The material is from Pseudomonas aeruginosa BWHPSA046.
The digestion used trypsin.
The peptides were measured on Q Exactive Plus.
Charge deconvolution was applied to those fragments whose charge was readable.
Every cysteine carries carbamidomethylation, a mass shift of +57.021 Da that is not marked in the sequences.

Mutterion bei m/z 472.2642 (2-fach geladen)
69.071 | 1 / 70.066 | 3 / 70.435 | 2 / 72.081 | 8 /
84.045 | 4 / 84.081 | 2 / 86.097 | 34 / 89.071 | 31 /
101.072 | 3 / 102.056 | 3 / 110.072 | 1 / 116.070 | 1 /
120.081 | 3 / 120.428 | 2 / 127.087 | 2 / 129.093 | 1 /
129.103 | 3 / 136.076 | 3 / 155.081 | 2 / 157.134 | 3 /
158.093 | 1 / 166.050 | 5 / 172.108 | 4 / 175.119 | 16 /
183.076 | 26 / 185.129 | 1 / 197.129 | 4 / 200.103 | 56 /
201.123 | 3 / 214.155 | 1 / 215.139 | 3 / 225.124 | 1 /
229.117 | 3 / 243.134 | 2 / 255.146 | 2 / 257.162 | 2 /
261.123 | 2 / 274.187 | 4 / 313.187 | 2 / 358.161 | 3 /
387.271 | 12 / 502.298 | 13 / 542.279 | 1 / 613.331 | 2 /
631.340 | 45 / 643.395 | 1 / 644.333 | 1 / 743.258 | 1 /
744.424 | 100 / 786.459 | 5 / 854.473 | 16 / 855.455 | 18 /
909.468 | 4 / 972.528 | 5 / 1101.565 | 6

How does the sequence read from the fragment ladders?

The 2+ precursor ion, m/z 472.2642, has neutral mass 942.514 Da.

Stepping through the y ions from the C-terminus, beginning from water plus a proton (19.018):
y1 175.119: +156.101 = R
y2 274.187: +99.068 = V
y3 387.271: +113.084 = L/I
y4 502.298: +115.027 = D
y5 631.340: +129.042 = E
y6 744.424: +113.084 = L/I
Beyond the last y ion, up to the whole peptide (MH+): 199.10 = a gap consistent with A + Q

b series from the N-terminal end, starting value H+ (1.007):
b2 200.103: +199.096 = a gap consistent with A + Q
b3 313.187: +113.084 = L/I

These singly charged ions give only part of the sequence: {199.096}LEDLVR. I and L are not distinguished.

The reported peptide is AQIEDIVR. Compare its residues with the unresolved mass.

The gap of 199.096 is AQ, calculated 199.096.
The whole peptide comes to 942.513 Da, against 942.514 measured.

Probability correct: 99%
Labelled peaks: 175.12 y1; 274.19 y2; 387.27 y3; 502.30 y4; 631.34 y5; 744.42 y6; 200.10 b2; 313.19 b3; 158.09 y1-NH3; 257.16 y2-NH3; 613.33 y5-H2O; 854.47 y7-H2O; 855.46 y7-NH3; 183.08 b2-NH3; 172.11 a2; 201.12 internal DI-CO; 215.14 internal IE-CO; 225.12 internal IE-H2O; 229.12 internal DI; 243.13 internal IE; 358.16 internal IED; 72.08 Imm-V; 84.05 Imm-E-H2O; 86.10 Imm-L/I; 101.07 Imm-Q; 102.06 Imm-E